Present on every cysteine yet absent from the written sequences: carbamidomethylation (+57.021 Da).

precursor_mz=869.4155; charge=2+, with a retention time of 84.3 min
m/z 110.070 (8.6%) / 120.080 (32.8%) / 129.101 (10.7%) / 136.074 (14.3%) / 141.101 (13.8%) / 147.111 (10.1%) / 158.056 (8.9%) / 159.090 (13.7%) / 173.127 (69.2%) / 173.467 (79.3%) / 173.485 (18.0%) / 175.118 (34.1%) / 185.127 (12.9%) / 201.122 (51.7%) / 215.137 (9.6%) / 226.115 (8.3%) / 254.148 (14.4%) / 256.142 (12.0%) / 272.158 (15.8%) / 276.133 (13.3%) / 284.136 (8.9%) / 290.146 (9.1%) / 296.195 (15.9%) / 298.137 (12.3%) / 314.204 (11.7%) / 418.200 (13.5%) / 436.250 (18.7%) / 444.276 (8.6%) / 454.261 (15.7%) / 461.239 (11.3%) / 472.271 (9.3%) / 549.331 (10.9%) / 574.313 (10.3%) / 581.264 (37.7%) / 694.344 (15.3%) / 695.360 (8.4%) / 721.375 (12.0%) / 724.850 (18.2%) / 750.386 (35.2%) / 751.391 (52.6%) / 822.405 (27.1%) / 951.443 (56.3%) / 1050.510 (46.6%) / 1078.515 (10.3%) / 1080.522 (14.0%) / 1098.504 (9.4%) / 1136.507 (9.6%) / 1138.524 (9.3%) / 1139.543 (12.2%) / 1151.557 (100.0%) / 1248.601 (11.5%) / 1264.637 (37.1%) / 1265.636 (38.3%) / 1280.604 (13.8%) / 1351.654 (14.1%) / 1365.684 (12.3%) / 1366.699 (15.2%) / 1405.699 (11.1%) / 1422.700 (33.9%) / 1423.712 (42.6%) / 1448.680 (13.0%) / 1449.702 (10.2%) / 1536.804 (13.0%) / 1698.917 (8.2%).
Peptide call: GMTPAEADMLFLENAK (0.99)
Explained intensity: 24%
Bonds covered: 9 of 15
Precursor neutral mass: 1736.816 Da
Fragment annotation:
ion	m/z
F immonium	120.080
y(1)-H2O	129.101
y(1)	147.111
y(2)-NH3	201.122
internal-PAE	298.137
y(4)	461.239
y(5)	574.313
y(6)	721.375
y(13)(2+)	724.850
y(9)	1080.522
y(10)	1151.557
y(11)	1280.604
y(12)	1351.654
y(13)	1448.680
Another precursor seems to contribute: SILGTLTVEQIYQDR, charge 2, m/z 868.47; its peaks: y(1) 175.118, b(3) 314.204, y(3) 418.200, b(5) 472.271, y(4) 581.264, y(5) 694.344, y(6) 822.405, y(7) 951.443, y(8) 1050.510, y(10) 1264.637, y(11) 1365.684, y(12) 1422.700

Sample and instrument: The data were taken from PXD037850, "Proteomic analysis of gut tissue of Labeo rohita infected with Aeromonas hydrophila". The sample was taken from Labeo rohita. Sample conditions: material: intestine tissue; treatment: vehicle (PBS injection); time: 48 hours post infection. Proteins were proteolysed with trypsin. Fragmentation by HCD; spectra measured on Orbitrap Fusion.